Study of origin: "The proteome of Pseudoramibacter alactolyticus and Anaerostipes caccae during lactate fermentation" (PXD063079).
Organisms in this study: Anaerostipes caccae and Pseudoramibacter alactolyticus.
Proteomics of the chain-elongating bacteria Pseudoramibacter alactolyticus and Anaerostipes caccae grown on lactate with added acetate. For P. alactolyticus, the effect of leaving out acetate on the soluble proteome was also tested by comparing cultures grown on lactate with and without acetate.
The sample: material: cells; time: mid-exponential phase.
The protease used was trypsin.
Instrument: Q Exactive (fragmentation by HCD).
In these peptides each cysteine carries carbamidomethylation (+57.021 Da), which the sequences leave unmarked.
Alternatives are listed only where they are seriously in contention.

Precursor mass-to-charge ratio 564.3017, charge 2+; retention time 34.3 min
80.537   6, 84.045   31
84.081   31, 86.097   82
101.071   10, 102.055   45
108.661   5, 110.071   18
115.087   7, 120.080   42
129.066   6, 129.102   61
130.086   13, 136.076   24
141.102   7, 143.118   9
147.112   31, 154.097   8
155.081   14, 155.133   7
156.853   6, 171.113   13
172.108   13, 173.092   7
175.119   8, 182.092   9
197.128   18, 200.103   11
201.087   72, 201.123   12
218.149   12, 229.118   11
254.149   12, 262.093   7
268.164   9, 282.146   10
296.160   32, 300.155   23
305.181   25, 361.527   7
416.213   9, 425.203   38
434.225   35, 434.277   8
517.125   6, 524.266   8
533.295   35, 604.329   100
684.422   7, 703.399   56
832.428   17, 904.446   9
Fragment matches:
147.112,y1
218.149,y2
305.181,y3
434.225,y4
533.295,y5
604.329,y6
703.399,y7
832.428,y8
296.160,b3
425.203,b4
524.266,b5
129.102,y1-H2O
130.086,y1-NH3
201.123,y2-NH3
416.213,y4-H2O
84.045,a1
197.128,a2
268.164,a3
143.118,int. VA-CO
171.113,int. VA
173.092,int. AE-CO
201.087,int. AE
229.118,int. EV
282.146,int. AEV-H2O
300.155,int. AEV
84.081,K-NH3 immonium
86.097,L/I immonium
101.071,Q immonium
102.055,E immonium
Peptide matches: {"(pyro)-QLAEVAVESAK": "very strong"}
Molecular formula: C49H82N12O18
Monoisotopic mass: 1126.5870 Da
Matched intensity: 78%
Taxon: Pseudoramibacter alactolyticus
Stretches of unproven order: Q1-A3